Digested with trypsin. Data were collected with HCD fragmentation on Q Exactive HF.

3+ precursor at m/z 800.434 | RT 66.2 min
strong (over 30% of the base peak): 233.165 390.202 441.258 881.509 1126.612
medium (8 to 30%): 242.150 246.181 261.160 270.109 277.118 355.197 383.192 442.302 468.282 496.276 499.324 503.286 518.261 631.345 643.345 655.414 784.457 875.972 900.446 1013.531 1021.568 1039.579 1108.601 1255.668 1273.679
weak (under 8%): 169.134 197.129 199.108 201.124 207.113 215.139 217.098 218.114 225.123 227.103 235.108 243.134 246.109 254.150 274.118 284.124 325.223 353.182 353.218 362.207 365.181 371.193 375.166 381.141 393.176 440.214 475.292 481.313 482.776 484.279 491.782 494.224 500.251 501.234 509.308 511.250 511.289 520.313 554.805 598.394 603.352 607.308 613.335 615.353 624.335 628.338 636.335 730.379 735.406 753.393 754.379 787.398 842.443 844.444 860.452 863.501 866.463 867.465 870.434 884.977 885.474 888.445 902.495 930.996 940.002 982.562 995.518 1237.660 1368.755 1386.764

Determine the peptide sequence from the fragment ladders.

Precursor (3+) at m/z 800.434: neutral mass 2398.280 Da.

Reading from the C-terminal end, the y series starts at water plus a proton (19.018):
y2 246.181: +227.163 = possibly K + V
y4 442.302: +196.121 = possibly P + V
y5 499.324: +57.022 = G
y6 598.394: +99.070 = V
y7 655.414: +57.020 = G
y8 784.457: +129.043 = E
y9 881.509: +97.052 = P
y10 982.562: +101.053 = T
y11 1039.579: +57.017 = G
y(n) 1386.764: +347.185 = a stretch that the mass alone does not identify
Beyond the last y ion, up to the whole peptide (MH+): 1012.52 = a stretch that the mass alone does not identify

For the b series, read from the N-terminus and start from a proton (1.007):
b2 261.160: +260.153 = possibly F + L/I
b3 390.202: +129.042 = E
b4 503.286: +113.084 = L/I
b5 631.345: +128.059 = Q
b(n) 900.446: +269.101 = a stretch that the mass alone does not identify
b(n) 1013.531: +113.085 = L/I
b(n) 1126.612: +113.081 = L/I
b(n) 1273.679: +147.067 = F

Between the cleavages of b 1273.679 and y 1039.579, by the precursor mass: 87.04 = S

Partial sequence: <260.153>ELQ<269.101>LLFSGTPEGVG<196.121><227.163>. L is written for L/I.

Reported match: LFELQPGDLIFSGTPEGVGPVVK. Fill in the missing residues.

260.153: LF, 260.152 by calculation
269.101: PGD, 269.101 by calculation
196.121: PV, 196.121 by calculation
227.163: VK, 227.163 by calculation
Peptide mass: 2398.278 Da (calculated).

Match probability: 99%
Peak annotations: PV-28 internal at 169.134; PV internal at 197.129; TP internal at 199.108; FS-28 internal at 207.113; EL-28 internal at 215.139; FS-18 internal at 217.098; EL-18 internal at 225.123; PE internal at 227.103; a2 at 233.165; FS internal at 235.108; LQ internal at 242.150; EL internal at 243.134; SGT internal at 246.109; y2 at 246.181; VGP internal at 254.150; b2 at 261.160; PGD internal at 270.109; FE internal at 277.118; PEG internal at 284.124; ELQ-18 internal at 353.182; VGPV internal at 353.218; a3 at 362.207; ELQ internal at 371.193; PGDL internal at 383.192; b3 at 390.202; FSGT internal at 393.176; PEGVG internal at 440.214; y9^2+ at 441.258; y4 at 442.302; a4 at 475.292; y10-18^2+ at 482.776; y10^2+ at 491.782; PGDLI internal at 496.276; y5 at 499.324; b4 at 503.286; y11-18^2+ at 511.289; FELQ internal at 518.261; y12-18^2+ at 554.805; y6 at 598.394; a5 at 603.352; b5-18 at 613.335; y13-18^2+ at 628.338; b5 at 631.345; PGDLIF internal at 643.345; y7 at 655.414; y8 at 784.457; y9-18 at 863.501; y18-18^2+ at 875.972; y9 at 881.509; y18^2+ at 884.977; y18^2+ isotope at 885.474; b8 at 900.446; y19-18^2+ at 940.002; y10 at 982.562; b9-18 at 995.518; b9 at 1013.531; y11-18 at 1021.568; y11 at 1039.579; b10-18 at 1108.601; b10 at 1126.612; b11-18 at 1255.668; b11 at 1273.679; y14-18 at 1368.755; y14 at 1386.764